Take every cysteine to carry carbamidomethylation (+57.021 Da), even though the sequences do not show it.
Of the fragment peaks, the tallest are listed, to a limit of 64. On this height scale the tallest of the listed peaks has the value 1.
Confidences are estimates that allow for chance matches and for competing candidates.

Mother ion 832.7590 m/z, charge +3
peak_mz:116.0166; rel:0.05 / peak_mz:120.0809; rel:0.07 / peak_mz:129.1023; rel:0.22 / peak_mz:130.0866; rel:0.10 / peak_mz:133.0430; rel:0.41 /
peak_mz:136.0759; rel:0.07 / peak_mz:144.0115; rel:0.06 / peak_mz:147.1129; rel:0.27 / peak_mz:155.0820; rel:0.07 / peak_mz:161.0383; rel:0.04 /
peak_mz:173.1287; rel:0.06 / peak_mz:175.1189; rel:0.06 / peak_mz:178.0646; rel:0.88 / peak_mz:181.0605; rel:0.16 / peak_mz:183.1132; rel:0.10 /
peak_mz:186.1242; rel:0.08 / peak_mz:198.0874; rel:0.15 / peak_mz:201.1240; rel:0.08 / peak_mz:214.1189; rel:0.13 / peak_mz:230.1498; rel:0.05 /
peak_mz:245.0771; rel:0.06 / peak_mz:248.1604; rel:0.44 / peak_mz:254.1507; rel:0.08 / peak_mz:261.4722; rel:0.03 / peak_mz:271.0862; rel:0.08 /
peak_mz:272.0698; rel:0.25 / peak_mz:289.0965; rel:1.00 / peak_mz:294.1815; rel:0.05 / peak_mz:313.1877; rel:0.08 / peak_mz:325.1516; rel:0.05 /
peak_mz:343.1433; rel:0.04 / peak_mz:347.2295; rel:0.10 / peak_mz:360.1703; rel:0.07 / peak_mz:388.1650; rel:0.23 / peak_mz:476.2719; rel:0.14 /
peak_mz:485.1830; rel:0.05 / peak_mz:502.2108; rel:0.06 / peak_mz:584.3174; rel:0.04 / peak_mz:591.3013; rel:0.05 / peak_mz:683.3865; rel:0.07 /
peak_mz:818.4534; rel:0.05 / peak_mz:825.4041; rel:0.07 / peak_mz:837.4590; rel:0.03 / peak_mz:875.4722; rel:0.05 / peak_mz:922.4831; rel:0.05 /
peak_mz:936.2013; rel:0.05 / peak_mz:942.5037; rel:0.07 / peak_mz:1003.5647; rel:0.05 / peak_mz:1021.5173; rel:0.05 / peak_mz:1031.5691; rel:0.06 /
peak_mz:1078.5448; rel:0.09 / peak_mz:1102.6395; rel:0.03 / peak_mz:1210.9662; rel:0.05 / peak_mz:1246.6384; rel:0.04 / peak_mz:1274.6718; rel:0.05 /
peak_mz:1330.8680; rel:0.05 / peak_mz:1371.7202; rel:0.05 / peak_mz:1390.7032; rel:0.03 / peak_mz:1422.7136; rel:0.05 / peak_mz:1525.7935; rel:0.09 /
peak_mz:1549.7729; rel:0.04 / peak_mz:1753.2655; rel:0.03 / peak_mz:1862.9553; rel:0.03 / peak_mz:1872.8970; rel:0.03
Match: CQVNVVDRPGPPVGPVSFDEVTK - confident
PTMs: only the fixed ones | Elemental formula: C109H174N30O35S | Backbone bonds with an ion: 14 of 22 | Organism: Homo sapiens | Precursor neutral mass: 2495.255 Da | Residues whose order the peaks leave open: C1-Q2, V5-R8, P9-G10, P12-V13, P15-V16, S17-F18
Fragment annotation:
peak_mz:116.0166; rel:0.05; label:none / peak_mz:120.0809; rel:0.07; label:F immonium / peak_mz:129.1023; rel:0.22; label:y1-H2O / peak_mz:130.0866; rel:0.10; label:y1-NH3 / peak_mz:133.0430; rel:0.41; label:a1 /
peak_mz:136.0759; rel:0.07; label:none / peak_mz:144.0115; rel:0.06; label:none / peak_mz:147.1129; rel:0.27; label:y1 / peak_mz:155.0820; rel:0.07; label:int. PG / peak_mz:161.0383; rel:0.04; label:none /
peak_mz:173.1287; rel:0.06; label:int. VT-CO / peak_mz:175.1189; rel:0.06; label:none / peak_mz:178.0646; rel:0.88; label:none / peak_mz:181.0605; rel:0.16; label:none / peak_mz:183.1132; rel:0.10; label:int. VT-H2O /
peak_mz:186.1242; rel:0.08; label:int. VN-CO / peak_mz:198.0874; rel:0.15; label:none / peak_mz:201.1240; rel:0.08; label:int. VT / peak_mz:214.1189; rel:0.13; label:int. VN / peak_mz:230.1498; rel:0.05; label:y2-H2O /
peak_mz:245.0771; rel:0.06; label:int. DE / peak_mz:248.1604; rel:0.44; label:y2 / peak_mz:254.1507; rel:0.08; label:int. PVG / peak_mz:261.4722; rel:0.03; label:none / peak_mz:271.0862; rel:0.08; label:b2-H2O /
peak_mz:272.0698; rel:0.25; label:b2-NH3 / peak_mz:289.0965; rel:1.00; label:b2 / peak_mz:294.1815; rel:0.05; label:int. PPV / peak_mz:313.1877; rel:0.08; label:int. VNV / peak_mz:325.1516; rel:0.05; label:none /
peak_mz:343.1433; rel:0.04; label:none / peak_mz:347.2295; rel:0.10; label:y3 / peak_mz:360.1703; rel:0.07; label:a3 / peak_mz:388.1650; rel:0.23; label:b3 / peak_mz:476.2719; rel:0.14; label:y4 /
peak_mz:485.1830; rel:0.05; label:b4-NH3 / peak_mz:502.2108; rel:0.06; label:b4 / peak_mz:584.3174; rel:0.04; label:none / peak_mz:591.3013; rel:0.05; label:y5 / peak_mz:683.3865; rel:0.07; label:none /
peak_mz:818.4534; rel:0.05; label:none / peak_mz:825.4041; rel:0.07; label:y7 / peak_mz:837.4590; rel:0.03; label:none / peak_mz:875.4722; rel:0.05; label:none / peak_mz:922.4831; rel:0.05; label:none /
peak_mz:936.2013; rel:0.05; label:none / peak_mz:942.5037; rel:0.07; label:none / peak_mz:1003.5647; rel:0.05; label:none / peak_mz:1021.5173; rel:0.05; label:y9 / peak_mz:1031.5691; rel:0.06; label:none /
peak_mz:1078.5448; rel:0.09; label:y10 / peak_mz:1102.6395; rel:0.03; label:none / peak_mz:1210.9662; rel:0.05; label:none / peak_mz:1246.6384; rel:0.04; label:none / peak_mz:1274.6718; rel:0.05; label:y12 /
peak_mz:1330.8680; rel:0.05; label:none / peak_mz:1371.7202; rel:0.05; label:y13 / peak_mz:1390.7032; rel:0.03; label:none / peak_mz:1422.7136; rel:0.05; label:none / peak_mz:1525.7935; rel:0.09; label:y15 /
peak_mz:1549.7729; rel:0.04; label:none / peak_mz:1753.2655; rel:0.03; label:none / peak_mz:1862.9553; rel:0.03; label:none / peak_mz:1872.8970; rel:0.03; label:none

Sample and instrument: Sample source (organism): Homo sapiens. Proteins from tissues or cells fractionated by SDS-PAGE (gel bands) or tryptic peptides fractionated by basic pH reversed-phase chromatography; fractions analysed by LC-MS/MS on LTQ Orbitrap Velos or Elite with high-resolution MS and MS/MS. Recorded for this sample: clinical group: histologically normal; time: adult; material: heart; extract: basic reversed-phase peptide fractionation; method: basic reversed-phase fractionation, LTQ Orbitrap Elite; fraction: 12. For these spectra the fragmentation method was HCD.